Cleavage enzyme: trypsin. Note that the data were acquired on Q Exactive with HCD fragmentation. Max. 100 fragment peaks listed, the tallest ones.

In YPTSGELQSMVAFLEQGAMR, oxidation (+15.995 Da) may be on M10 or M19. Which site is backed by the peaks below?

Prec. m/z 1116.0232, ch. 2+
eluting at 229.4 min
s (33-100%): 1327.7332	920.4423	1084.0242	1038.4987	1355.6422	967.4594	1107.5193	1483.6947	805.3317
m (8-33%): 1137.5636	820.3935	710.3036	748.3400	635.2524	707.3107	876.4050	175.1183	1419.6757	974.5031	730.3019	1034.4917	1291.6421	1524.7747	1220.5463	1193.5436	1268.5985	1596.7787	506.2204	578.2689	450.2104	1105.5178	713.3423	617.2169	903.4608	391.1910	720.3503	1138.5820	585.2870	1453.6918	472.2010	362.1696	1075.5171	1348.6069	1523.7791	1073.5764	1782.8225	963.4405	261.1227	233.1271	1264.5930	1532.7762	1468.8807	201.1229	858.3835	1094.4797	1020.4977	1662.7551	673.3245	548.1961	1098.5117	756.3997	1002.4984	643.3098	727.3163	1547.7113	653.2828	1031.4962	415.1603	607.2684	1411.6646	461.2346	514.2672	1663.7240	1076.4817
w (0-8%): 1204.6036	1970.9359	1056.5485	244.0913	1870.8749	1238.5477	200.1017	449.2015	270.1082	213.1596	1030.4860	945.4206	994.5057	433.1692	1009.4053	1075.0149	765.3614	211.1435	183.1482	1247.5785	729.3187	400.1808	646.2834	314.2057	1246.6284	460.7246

The signal assigned to y(8) at 967.4594, y(9) at 1038.4987 and y(10) at 1137.5636 is compatible with M19 and not with M10. site: M19 | peptide: YPTSGELQSMVAFLEQGAM(ox)R.

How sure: high, 99%
Peak identities: y(1) 175.1183, a(2) 233.1271, b(2) 261.1227, b(3) 362.1696, b(4) 449.2015, y(4) 450.2104, internal AFLE 461.2346, internal PTSGE 472.2010, b(5) 506.2204, y(5)-CH4SO 514.2672, y(5) 578.2689, internal PTSGEL 585.2870, y(6)-CH4SO 643.3098, y(6) 707.3107, a(7) 720.3503, b(7) 748.3400, y(7)-CH4SO 756.3997, y(7) 820.3935, b(8) 876.4050, y(8)-CH4SO 903.4608, b(9)-H2O 945.4206, b(9) 963.4405, y(8) 967.4594, y(9)-CH4SO 974.5031, y(19)-CH4SO++ 1002.4984, y(9)-H2O 1020.4977, y(19)++ 1034.4917, y(9) 1038.4987, prec-CH4SO++ 1084.0242, b(10) 1094.4797, prec-NH3++ 1107.5193, y(10) 1137.5636, b(11) 1193.5436, y(11)-CH4SO 1204.6036, b(12) 1264.5930, y(11) 1268.5985, y(12)-CH4SO 1291.6421, y(12) 1355.6422, b(13) 1411.6646, y(13) 1483.6947, y(14)-CH4SO 1532.7762, y(14) 1596.7787, y(16) 1782.8225, y(18) 1970.9359